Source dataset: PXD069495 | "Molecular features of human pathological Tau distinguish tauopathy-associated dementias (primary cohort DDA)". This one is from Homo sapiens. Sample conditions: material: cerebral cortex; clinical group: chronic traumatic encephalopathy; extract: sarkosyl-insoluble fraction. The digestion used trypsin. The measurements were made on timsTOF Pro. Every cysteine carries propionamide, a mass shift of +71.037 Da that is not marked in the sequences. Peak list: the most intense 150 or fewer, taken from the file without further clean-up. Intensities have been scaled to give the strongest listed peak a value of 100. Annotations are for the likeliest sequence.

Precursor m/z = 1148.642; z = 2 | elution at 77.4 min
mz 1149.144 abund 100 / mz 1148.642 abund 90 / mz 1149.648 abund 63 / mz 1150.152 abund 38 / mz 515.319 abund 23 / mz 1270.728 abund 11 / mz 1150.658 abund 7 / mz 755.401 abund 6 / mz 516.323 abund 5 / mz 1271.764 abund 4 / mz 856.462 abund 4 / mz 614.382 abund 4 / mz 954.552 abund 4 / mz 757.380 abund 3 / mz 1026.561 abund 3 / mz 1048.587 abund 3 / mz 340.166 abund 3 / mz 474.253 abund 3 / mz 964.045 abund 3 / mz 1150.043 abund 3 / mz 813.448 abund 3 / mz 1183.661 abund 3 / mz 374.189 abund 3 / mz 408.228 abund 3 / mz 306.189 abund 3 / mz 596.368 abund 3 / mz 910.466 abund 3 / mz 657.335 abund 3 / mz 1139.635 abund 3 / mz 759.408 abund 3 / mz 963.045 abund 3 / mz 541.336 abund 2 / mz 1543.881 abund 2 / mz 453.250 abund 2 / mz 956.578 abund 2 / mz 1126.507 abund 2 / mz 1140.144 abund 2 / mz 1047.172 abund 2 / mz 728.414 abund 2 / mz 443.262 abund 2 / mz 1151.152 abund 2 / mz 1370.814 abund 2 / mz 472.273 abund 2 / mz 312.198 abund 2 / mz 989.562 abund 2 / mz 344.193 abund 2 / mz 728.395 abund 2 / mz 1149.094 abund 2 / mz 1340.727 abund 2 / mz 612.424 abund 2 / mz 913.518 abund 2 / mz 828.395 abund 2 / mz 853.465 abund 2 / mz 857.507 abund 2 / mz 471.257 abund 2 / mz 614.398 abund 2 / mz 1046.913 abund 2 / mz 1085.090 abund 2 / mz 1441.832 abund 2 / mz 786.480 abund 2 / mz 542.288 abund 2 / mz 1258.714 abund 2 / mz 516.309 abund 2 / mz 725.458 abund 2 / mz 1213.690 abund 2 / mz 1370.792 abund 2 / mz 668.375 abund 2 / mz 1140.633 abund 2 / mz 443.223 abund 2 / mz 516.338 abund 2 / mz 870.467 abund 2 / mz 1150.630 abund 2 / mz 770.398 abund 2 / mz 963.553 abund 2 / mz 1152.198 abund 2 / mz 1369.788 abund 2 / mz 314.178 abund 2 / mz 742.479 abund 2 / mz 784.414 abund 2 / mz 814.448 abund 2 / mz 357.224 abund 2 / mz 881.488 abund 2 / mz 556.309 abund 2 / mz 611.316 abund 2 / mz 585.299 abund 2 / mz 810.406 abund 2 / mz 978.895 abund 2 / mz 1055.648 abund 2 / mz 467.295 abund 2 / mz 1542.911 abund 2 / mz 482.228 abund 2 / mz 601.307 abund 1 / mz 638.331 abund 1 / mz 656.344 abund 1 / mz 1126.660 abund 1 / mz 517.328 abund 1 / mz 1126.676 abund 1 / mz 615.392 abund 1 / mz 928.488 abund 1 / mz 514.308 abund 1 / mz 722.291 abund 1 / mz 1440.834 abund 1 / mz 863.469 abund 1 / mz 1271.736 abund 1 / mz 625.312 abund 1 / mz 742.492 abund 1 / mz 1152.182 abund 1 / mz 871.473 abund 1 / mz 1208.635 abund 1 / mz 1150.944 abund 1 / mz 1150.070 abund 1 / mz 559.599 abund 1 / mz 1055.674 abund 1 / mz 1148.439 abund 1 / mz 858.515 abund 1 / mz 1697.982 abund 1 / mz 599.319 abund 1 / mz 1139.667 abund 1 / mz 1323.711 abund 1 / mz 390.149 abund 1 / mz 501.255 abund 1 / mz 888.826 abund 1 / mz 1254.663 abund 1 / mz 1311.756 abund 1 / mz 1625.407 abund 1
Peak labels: 515.319: y5, 614.382: y6, 742.479: y7, 857.507: y8, 956.578: y9, 1055.648: y10, 1126.676: y11, 1213.690: y12, 1270.728: y13, 1369.788: y14, 1440.834: y15, 1697.982: y18, 913.518: y20++, 963.045: y21++, 471.257: b6, 542.288: b7, 599.319: b8, 656.344: b9, 755.401: b10, 856.462: b11, 1026.561: b13, 1340.727: b17, 596.368: y6-H2O, 725.458: y7-NH3, 954.552: y21-NH3++, 989.562: y22-H2O++, 453.250: b6-H2O, 638.331: b9-H2O, 443.262: a6, 1139.635: precursor-H2O++, 1148.642: precursor++, 516.323: y5 isotope, 517.328: y5 2nd isotope, 858.515: y8 isotope, 963.553: y21++ isotope, 1140.144: precursor-H2O++ isotope, 1149.144: precursor++ isotope, 1149.648: precursor++ 2nd isotope, 1150.152: precursor++ 3rd isotope, 1271.736: y13 isotope, 1370.792: y14 isotope
Putative peptide: GGVSAVAGGVTAVGSAVVN[Deamidated]KVPLTGK
P(correct): 99%
Runners-up: none close
Calculated monoisotopic mass: 2295.2798 Da | Source protein: Transmembrane protein 263 (TMEM263, Q8WUH6) | Protein's organism: Homo sapiens | Residues the ladder does not order: G1-A5, P22-K26